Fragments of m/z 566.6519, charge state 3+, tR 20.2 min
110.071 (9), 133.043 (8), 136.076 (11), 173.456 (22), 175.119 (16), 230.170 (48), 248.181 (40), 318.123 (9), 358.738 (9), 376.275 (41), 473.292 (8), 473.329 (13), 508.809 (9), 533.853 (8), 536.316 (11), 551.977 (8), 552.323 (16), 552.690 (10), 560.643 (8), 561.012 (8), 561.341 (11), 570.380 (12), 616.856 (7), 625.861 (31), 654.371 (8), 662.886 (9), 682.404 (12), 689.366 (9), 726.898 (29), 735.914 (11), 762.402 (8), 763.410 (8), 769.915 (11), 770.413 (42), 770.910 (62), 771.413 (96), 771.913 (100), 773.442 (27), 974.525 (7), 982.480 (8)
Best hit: (tmt)-K(tmt)ETGAASFLC(cam)R (prob. 99%)
Chemical formula: C68[13C]8H126N18[15N]2O21S
Mass error: +0.1 ppm
Share of listed intensity explained: 23%
Bond coverage: 7 of 10
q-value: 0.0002
Protein: Tripeptidyl-peptidase 2 (TPP2, P29144)
Residues: 19-29
Measured neutral mass: 1696.934 Da
Annotation:
133.043 → imm(C(cam))
175.119 → y1
230.170 → whole tag
318.123 → y2-NH3
358.738 → b2^2+
473.292 → b5^2+
508.809 → b6^2+
552.323 → b7^2+
560.643 → prec-H2O^3+
616.856 → b8-H2O^2+
625.861 → b8^2+
682.404 → b9^2+
982.480 → y9

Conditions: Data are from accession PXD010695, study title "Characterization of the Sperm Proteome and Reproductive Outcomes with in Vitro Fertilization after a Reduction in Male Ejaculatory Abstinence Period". Origin (species): Homo sapiens. Conditions of this sample: material: sperm from semen; clinical group: normal. The peptides result from digestion with trypsin. Fragment spectra were generated by HCD and measured on Orbitrap Fusion.